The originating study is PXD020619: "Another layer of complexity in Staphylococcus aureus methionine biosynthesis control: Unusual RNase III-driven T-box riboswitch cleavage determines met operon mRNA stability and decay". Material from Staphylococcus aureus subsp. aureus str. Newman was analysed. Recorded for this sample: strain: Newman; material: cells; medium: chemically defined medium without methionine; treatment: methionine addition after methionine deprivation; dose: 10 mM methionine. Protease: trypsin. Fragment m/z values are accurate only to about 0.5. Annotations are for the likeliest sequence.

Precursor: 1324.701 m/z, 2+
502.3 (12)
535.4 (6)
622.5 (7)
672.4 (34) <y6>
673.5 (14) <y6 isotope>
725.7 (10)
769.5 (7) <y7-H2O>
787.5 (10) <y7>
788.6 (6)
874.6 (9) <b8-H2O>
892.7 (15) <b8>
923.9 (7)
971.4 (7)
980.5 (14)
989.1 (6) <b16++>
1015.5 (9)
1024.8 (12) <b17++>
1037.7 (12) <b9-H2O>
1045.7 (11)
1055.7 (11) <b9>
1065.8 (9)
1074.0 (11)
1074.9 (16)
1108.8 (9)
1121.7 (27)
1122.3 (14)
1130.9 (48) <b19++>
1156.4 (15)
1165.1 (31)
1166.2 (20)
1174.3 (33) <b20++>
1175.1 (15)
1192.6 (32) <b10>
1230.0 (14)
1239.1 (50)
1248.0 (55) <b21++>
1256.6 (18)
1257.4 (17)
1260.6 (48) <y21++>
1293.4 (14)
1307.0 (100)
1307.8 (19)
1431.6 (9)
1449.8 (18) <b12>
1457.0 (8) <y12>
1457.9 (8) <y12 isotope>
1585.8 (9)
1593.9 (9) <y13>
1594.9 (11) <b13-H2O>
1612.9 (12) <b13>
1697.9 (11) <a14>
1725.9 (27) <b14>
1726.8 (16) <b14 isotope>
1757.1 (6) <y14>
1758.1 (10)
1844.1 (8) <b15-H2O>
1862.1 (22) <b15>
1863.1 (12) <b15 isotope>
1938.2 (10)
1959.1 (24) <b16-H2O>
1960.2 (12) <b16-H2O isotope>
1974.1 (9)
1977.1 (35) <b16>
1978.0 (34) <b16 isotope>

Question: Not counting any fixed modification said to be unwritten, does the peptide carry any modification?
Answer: Affirmative: a heavy SILAC label on R6, a heavy SILAC label on K15 and a heavy SILAC label on K22.

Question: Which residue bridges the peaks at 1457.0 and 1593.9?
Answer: With a residue mass of 137.1, histidine (H) matches the gap of 136.9.

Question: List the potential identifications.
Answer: EGLPLR[Label:13C(6)15N(4)]SEYHEQYLK[Label:13C(6)15N(2)]DAVLSFK[Label:13C(6)15N(2)] (0.99)

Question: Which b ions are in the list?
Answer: b8, b9, b10, b12, b13, b14, b15, b16, b17, b19, b20 and b21.

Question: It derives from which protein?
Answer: 5-methyltetrahydropteroyltriglutamate--homocysteine methyltransferase (metE, A6QE38), residues 594 to 615.

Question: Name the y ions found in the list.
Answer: y6, y7, y12, y13, y14 and y21.